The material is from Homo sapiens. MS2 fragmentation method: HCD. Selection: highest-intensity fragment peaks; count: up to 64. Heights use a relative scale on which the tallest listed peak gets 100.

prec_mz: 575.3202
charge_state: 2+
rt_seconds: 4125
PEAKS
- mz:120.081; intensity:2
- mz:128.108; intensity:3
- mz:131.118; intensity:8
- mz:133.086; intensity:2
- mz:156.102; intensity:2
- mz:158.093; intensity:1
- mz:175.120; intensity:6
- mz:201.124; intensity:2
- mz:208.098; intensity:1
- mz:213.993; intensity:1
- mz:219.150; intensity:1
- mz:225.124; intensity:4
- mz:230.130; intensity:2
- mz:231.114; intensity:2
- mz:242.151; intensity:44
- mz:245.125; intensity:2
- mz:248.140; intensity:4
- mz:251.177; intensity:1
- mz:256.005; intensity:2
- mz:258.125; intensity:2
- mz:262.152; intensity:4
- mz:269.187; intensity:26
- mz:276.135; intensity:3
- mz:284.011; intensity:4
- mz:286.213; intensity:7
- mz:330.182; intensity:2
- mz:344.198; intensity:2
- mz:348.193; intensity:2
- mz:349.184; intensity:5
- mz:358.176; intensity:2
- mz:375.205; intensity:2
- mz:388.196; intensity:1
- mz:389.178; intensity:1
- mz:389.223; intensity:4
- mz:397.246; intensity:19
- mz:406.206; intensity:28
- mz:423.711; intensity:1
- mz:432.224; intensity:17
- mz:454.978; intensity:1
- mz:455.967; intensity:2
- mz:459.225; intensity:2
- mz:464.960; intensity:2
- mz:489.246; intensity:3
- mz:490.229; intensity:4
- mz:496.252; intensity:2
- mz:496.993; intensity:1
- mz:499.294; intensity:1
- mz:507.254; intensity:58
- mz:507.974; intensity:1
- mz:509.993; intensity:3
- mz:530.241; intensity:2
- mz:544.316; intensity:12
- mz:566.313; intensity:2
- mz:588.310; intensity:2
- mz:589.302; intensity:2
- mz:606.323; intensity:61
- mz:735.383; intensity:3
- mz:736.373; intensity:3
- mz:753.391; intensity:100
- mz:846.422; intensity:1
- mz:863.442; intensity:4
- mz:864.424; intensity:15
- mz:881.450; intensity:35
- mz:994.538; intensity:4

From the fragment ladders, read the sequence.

The neutral mass calculated from the precursor m/z 575.3202 and charge 2+ is 1148.626 Da.

y ions: C-terminus first, starting mass water plus a proton (19.018):
y1 175.120: +156.102 = R
y2 262.152: +87.032 = S
y3 349.184: +87.032 = S
y4 406.206: +57.022 = G
y5 507.254: +101.048 = T
y6 606.323: +99.069 = V
y7 753.391: +147.068 = F
y8 881.450: +128.059 = Q
y9 994.538: +113.088 = L/I
From: last y ion; to: whole peptide (MH+); difference: 155.10 = L/I with the terminal +42.01

With a proton (1.007) as the starting point, the b ladder from the N-terminus reads:
b1 156.102: +155.095 = L/I with the terminal +42.01
b2 269.187: +113.085 = L/I
b3 397.246: +128.059 = Q
b4 544.316: +147.070 = F

This spectrum was matched to (ac)-LLQFVTGSSR, which has a computed mass of 1148.619 Da. The steps do not tell L from I, so the letters chosen there are not shown by the ladders.

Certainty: confident, 99%
Annotated peaks: 120.081 [imm(F)], 128.108 [a1], 156.102 [b1], 158.093 [y1-NH3], 175.120 [y1], 201.124 [internal VT], 242.151 [internal LQ], 245.125 [y2-NH3], 248.140 [internal QF-CO], 251.177 [b2-H2O], 262.152 [y2], 269.187 [b2], 276.135 [internal QF], 330.182 [internal FVT-H2O], 348.193 [internal FVT], 349.184 [y3], 375.205 [internal QFV], 388.196 [y4-H2O], 389.178 [y4-NH3], 389.223 [internal LQF], 397.246 [b3], 406.206 [y4], 432.224 [y8-H2O++], 489.246 [y5-H2O], 490.229 [y5-NH3], 507.254 [y5], 544.316 [b4], 566.313 [precursor-H2O++], 588.310 [y6-H2O], 589.302 [y6-NH3], 606.323 [y6], 735.383 [y7-H2O], 753.391 [y7], 863.442 [y8-H2O], 864.424 [y8-NH3], 881.450 [y8], 994.538 [y9]